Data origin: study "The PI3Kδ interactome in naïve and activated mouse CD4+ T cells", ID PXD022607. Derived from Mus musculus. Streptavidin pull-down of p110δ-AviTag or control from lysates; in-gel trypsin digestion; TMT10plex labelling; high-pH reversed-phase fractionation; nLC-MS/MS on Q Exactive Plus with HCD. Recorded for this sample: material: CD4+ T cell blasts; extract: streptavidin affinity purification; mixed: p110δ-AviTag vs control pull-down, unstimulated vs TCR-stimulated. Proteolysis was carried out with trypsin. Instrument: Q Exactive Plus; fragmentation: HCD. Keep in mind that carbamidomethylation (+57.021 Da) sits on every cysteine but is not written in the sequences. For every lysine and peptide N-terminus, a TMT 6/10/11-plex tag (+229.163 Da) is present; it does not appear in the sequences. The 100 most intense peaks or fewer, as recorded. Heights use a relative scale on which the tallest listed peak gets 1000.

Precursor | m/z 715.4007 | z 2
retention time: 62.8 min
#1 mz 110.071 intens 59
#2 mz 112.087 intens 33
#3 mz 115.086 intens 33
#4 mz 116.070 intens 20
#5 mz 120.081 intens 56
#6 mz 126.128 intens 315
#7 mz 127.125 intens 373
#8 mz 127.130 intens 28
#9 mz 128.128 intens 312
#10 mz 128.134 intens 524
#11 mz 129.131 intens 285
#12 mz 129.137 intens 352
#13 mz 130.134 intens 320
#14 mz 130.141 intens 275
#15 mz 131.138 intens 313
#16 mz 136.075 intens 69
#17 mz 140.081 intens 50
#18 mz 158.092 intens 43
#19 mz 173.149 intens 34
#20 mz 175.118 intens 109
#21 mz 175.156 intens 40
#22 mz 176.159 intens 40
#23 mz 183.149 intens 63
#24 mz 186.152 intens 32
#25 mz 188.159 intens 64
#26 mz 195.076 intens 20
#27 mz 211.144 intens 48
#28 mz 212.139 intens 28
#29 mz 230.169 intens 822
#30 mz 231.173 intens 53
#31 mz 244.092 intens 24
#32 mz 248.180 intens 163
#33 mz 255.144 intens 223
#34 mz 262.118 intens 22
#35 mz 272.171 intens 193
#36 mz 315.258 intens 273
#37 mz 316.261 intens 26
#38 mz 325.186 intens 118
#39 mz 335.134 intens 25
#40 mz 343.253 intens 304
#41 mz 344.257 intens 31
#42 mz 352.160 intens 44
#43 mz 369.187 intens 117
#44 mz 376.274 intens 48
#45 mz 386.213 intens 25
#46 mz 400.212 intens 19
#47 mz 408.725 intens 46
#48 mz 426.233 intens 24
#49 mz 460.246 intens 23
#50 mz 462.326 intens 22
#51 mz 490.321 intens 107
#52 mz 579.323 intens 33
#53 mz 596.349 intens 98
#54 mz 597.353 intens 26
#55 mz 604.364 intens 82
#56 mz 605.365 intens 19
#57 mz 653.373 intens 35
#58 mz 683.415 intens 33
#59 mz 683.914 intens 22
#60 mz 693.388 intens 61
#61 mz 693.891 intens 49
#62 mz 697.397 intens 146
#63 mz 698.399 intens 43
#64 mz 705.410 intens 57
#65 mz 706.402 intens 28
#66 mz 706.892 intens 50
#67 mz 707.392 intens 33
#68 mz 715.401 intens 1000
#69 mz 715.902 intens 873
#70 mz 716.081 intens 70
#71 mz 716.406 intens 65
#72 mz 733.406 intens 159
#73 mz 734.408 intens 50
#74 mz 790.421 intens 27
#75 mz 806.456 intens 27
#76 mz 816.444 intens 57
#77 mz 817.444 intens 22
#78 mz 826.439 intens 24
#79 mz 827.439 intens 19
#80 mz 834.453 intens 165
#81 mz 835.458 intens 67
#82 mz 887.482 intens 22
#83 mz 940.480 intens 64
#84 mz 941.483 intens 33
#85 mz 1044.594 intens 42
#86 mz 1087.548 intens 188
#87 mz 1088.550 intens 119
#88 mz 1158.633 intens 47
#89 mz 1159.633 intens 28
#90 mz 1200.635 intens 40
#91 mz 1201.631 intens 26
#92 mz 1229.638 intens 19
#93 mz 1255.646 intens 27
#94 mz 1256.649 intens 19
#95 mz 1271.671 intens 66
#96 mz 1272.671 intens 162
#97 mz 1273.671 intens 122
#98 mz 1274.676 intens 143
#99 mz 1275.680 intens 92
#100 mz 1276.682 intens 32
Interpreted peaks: y1 (175.118), y2 (272.171), y3 (386.213), y5 (596.349), y6 (697.397), y7 (826.439), y8 (940.480), y9 (1087.548), b1 (343.253), b2 (490.321), b3 (604.364), b4 (733.406), b5 (834.453), b7 (1044.594), b8 (1158.633), y1-NH3 (158.092), y2-NH3 (255.144), y3-NH3 (369.187), y5-NH3 (579.323), b5-H2O (816.444), a1 (315.258), a2 (462.326), a4 (705.410), a5 (806.456), precursor-H2O++ (706.402), precursor-NH3++ (706.892), precursor++ (715.401), int. PI-CO (183.149), int. PI (211.144), int. NE (244.092), int. FN (262.118), int. PIN (325.186), int. TPIN (426.233), imm. R-NH3 (112.087), imm. F (120.081), whole tag (230.169), reporter (126.128), reporter (127.125), reporter (127.130), reporter (128.128), reporter (128.134), reporter (129.131), reporter (129.137), reporter (130.134), reporter (130.141), reporter (131.138), whole tag 13C (231.173), a1 13C (316.261), b1 13C (344.257), y5 13C (597.353), b3 13C (605.365), y6 13C (698.399), precursor-NH3++ 13C (707.392), precursor++ 13C (715.902), precursor++ 13C2 (716.406), b4 13C (734.408), b5-H2O 13C (817.444), y7 13C (827.439), b5 13C (835.458), y8 13C (941.483), y9 13C (1088.550), b8 13C (1159.633)
Candidates:
1) IFNETPINPR (very strong)
PTMs: only the fixed ones
Molecular formula: C62[13C]4H105N16[15N]O18
Theoretical neutral mass: 1428.7928 Da
Precursor error: -4.2 ppm
Intensity explained: 83%
Protein: Coatomer subunit gamma-2 (Copg2, Q9QXK3)
Residues: 33-42
Taxon: Mus musculus
Residues whose order the peaks leave open: P6-I7